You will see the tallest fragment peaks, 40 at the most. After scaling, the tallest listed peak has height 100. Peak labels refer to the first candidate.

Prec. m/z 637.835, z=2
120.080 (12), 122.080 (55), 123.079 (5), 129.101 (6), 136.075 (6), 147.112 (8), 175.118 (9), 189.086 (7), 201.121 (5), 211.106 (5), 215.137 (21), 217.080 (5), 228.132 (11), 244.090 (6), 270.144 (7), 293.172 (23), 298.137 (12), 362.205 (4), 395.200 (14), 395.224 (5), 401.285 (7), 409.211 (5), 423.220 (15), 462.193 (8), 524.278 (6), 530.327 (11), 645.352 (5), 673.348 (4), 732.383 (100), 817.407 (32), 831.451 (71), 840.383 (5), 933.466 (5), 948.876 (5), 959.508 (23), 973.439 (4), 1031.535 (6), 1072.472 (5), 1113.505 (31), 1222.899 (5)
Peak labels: y1 +R = 175.118, y3 +IL = 401.285, y4 +E = 530.327, y5 +D = 645.352, y6 +S = 732.383, y7 +V = 831.451, y8 +Q = 959.508, b2 +ES = 217.080, b3-H2O = 298.137, a2 = 189.086, internal-VQ = 228.132
Plausible peptides:
1. ESVQVSDEILR, 99%
Formula: C53H91N15O21 | Calculated monoisotopic mass: 1273.6514 Da | Share of listed intensity explained: 45% | Cleavages seen: 8 of 10 | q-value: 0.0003 | Order not fixed by the main ion series: E1-S2

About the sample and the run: The origin of the sample is Arabidopsis thaliana. Recorded for this sample: strain: Col-0; extract: anti-YFP co-immunoprecipitate. enzyme=trypsin. Mass spectrometer used: Q Exactive. Fragment m/z values are singly charged equivalents where a charge could be assigned, and as recorded otherwise.